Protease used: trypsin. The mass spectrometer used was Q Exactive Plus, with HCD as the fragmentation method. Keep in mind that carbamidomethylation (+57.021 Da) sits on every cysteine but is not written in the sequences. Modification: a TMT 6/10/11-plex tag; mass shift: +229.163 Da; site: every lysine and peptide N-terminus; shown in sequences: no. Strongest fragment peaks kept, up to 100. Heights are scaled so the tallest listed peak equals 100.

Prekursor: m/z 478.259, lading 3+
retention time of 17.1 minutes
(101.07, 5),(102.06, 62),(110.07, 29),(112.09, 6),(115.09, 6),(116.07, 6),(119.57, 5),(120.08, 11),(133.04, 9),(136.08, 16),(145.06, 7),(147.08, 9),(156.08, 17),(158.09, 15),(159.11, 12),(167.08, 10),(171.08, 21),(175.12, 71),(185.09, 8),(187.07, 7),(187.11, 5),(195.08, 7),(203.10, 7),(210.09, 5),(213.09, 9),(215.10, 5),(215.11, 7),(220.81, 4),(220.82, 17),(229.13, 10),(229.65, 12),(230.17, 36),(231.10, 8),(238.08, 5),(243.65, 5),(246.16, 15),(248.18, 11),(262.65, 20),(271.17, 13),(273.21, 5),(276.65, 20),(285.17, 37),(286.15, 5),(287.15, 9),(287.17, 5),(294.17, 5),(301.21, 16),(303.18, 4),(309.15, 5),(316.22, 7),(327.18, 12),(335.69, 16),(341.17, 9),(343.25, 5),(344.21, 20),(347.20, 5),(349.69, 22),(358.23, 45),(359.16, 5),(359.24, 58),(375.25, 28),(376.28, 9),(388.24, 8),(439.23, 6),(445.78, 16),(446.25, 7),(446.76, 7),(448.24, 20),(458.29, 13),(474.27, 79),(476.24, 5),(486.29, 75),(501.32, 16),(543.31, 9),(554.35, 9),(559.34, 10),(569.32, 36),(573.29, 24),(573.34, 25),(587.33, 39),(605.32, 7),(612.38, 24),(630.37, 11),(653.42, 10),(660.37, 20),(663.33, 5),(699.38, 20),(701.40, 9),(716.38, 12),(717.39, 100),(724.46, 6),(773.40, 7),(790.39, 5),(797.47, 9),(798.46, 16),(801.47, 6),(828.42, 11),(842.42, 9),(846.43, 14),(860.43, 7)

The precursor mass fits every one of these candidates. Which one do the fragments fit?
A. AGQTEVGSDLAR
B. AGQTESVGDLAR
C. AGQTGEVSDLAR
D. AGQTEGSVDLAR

The peptide is AGQTEGSVDLAR (D).

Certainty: 99%
What each peak is: 101.07: Q immonium, 102.06: E immonium, 112.09: R-NH3 immonium, 145.06: GS internal, 158.09: y1-NH3, 159.11: SV-CO internal, 175.12: y1, 187.07: EG internal, 187.11: SV internal, 203.10: TE-CO internal, 213.09: TE-H2O internal, 215.10: VD internal, 229.13: y2-NH3, 230.17: whole tag, 231.10: TE internal, 246.16: y2, 273.21: a1, 287.17: y5++, 301.21: b1, 358.23: b2, 359.16: QTE internal, 359.24: y3, 458.29: a3, 474.27: y4, 486.29: b3, 559.34: a4, 569.32: b4-H2O, 587.33: b4, 660.37: y6, 699.38: y7-H2O, 716.38: b5, 717.39: y7, 773.40: b6, 828.42: y8-H2O, 842.42: b7-H2O, 846.43: y8, 860.43: b7
Likely co-fragmented peptide: ASIECAPETAR, charge 3, m/z 478.58; its peaks: 347.20: y3, 388.24: b2, 476.24: y4, 501.32: b3, 630.37: b4, 790.39: b5